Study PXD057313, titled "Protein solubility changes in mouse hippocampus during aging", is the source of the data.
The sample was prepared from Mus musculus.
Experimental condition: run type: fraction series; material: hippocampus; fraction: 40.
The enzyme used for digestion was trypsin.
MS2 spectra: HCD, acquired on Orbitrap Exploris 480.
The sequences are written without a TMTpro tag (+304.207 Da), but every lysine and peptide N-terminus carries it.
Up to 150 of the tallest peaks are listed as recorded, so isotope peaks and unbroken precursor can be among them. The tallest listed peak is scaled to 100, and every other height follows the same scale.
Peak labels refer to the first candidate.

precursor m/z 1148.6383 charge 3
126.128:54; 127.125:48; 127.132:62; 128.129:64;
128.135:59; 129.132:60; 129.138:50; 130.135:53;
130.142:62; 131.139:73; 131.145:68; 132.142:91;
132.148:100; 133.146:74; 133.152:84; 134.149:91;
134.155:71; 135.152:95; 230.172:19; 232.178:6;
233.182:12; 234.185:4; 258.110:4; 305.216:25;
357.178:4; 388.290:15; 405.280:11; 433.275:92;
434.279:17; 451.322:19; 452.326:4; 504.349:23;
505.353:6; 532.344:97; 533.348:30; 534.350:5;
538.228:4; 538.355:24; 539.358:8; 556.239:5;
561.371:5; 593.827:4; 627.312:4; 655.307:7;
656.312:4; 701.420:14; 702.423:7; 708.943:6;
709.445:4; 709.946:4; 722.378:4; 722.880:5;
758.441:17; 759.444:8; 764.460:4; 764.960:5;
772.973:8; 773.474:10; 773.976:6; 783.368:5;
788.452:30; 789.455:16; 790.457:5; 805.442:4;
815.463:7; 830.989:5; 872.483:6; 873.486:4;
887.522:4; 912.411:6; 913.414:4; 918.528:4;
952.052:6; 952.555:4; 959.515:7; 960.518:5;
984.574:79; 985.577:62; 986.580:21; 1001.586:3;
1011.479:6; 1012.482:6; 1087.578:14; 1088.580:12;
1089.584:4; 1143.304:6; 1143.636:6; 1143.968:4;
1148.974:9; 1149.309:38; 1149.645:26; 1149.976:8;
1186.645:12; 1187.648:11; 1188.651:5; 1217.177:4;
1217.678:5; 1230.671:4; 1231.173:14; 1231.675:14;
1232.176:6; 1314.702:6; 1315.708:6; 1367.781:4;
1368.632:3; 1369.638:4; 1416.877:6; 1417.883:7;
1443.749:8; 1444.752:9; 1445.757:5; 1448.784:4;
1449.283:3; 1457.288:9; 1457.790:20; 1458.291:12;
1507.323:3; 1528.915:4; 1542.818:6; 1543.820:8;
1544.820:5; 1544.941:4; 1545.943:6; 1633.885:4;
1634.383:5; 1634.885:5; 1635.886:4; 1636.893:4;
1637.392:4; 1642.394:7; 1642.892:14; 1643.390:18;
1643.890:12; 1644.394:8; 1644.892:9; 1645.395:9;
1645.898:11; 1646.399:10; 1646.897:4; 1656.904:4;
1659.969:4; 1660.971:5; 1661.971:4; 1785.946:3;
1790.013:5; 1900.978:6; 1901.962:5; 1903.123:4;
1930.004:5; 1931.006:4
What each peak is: {"451.322": "y(1)+ +K", "538.355": "y(2)+ +S", "701.420": "y(3)+ +Y", "788.452": "y(4)+ +S", "887.522": "y(5)+ +V", "984.574": "y(6)+ +P", "1416.877": "y(7)+ +K", "708.943": "y(7)++", "1544.941": "y(8)+ +Q", "772.973": "y(8)++", "1659.969": "y(9)+ +D", "433.275": "b(1)+ +Q", "532.344": "b(2)+ +V", "758.441": "b(4)+ +PE", "815.463": "b(5)+ +G", "872.483": "b(6)+ +G", "959.515": "b(7)+ +S", "1087.578": "b(8)+ +Q", "1186.645": "b(9)+ +V", "1314.702": "b(10)+ +Q", "1443.749": "b(11)+ +E", "1542.818": "b(12)+ +V", "1230.671": "b(17)++", "764.460": "y(8)-NH3++", "405.280": "a(1)+", "504.349": "a(2)+", "258.110": "QE internal", "357.178": "VQE internal", "556.239": "PEGGSQ internal", "561.371": "QK internal", "805.442": "EDQK internal", "305.216": "intact tag", "126.128": "reporter", "127.125": "reporter", "127.132": "reporter", "128.129": "reporter", "128.135": "reporter", "129.132": "reporter", "129.138": "reporter", "130.135": "reporter", "130.142": "reporter", "131.139": "reporter", "131.145": "reporter", "132.142": "reporter", "132.148": "reporter", "133.146": "reporter", "133.152": "reporter", "134.149": "reporter", "134.155": "reporter", "135.152": "reporter", "434.279": "b(1)+ iso1", "452.326": "y(1)+ iso1", "505.353": "a(2)+ iso1", "533.348": "b(2)+ iso1", "534.350": "b(2)+ iso2", "539.358": "y(2)+ iso1", "702.423": "y(3)+ iso1", "709.445": "y(7)++ iso1", "709.946": "y(7)++ iso2", "759.444": "b(4)+ iso1", "764.960": "y(8)-NH3++ iso1", "773.474": "y(8)++ iso1", "773.976": "y(8)++ iso2", "789.455": "y(4)+ iso1", "790.457": "y(4)+ iso2", "873.486": "b(6)+ iso1", "960.518": "b(7)+ iso1", "985.577": "y(6)+ iso1", "986.580": "y(6)+ iso2", "1088.580": "b(8)+ iso1", "1089.584": "b(8)+ iso2", "1187.648": "b(9)+ iso1", "1188.651": "b(9)+ iso2", "1315.708": "b(10)+ iso1", "1417.883": "y(7)+ iso1", "1444.752": "b(11)+ iso1", "1445.757": "b(11)+ iso2", "1543.820": "b(12)+ iso1", "1544.820": "b(12)+ iso2", "1545.943": "y(8)+ iso1", "1660.971": "y(9)+ iso1", "1661.971": "y(9)+ iso2"}
Assignment: QVPEGGSQVQEVLEDQKPVSYSK, 0.99
Modified residues: only the fixed ones; Monoisotopic mass: 3442.8765 Da; Matched intensity: 81%; Bond coverage: 20 of 22; Species: Mus musculus; Measured neutral mass: 3442.893 Da; Residues the ladder does not order: P3-E4, L13-E14